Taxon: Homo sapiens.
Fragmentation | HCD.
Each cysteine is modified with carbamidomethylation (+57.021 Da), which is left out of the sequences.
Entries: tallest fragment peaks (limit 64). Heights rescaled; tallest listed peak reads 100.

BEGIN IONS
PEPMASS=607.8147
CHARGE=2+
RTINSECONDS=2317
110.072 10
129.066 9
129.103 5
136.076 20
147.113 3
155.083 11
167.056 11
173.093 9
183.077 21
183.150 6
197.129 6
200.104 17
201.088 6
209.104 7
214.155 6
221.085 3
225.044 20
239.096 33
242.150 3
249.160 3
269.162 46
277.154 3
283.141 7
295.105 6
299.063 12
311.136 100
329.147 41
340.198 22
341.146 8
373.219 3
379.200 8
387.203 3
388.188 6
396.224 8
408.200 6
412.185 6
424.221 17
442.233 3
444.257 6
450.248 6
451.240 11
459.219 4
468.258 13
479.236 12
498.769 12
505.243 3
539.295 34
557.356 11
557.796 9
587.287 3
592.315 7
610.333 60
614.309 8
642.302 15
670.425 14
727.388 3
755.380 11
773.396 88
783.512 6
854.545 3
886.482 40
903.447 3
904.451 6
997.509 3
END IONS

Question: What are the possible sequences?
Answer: EAQLYAAQAHL [very strong]

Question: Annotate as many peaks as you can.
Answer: 110.072 [H immonium], 136.076 [Y immonium], 173.093 [a2], 183.077 [b2-H2O], 200.104 [int. AQ], 201.088 [b2], 209.104 [int. AH], 214.155 [int. QL-CO], 242.150 [int. QL], 249.160 [int. LY-CO], 269.162 [y2], 277.154 [int. LY], 311.136 [b3-H2O], 329.147 [b3], 340.198 [y3], 387.203 [y7++], 408.200 [int. AQAH], 424.221 [b4-H2O], 442.233 [b4], 450.248 [y4-H2O], 468.258 [y4], 539.295 [y5], 587.287 [b5-H2O], 610.333 [y6], 773.396 [y7], 886.482 [y8], 997.509 [y9-NH3]

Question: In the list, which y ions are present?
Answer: y2, y3, y4, y5, y6, y7 and y8.

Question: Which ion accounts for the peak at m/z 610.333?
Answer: Assignment for m/z 610.333: y6, i.e. the last 6 residues (AAQAHL), charge 1+.

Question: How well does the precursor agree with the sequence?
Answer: Calculated m/z: 607.8118; error: +4.7 ppm.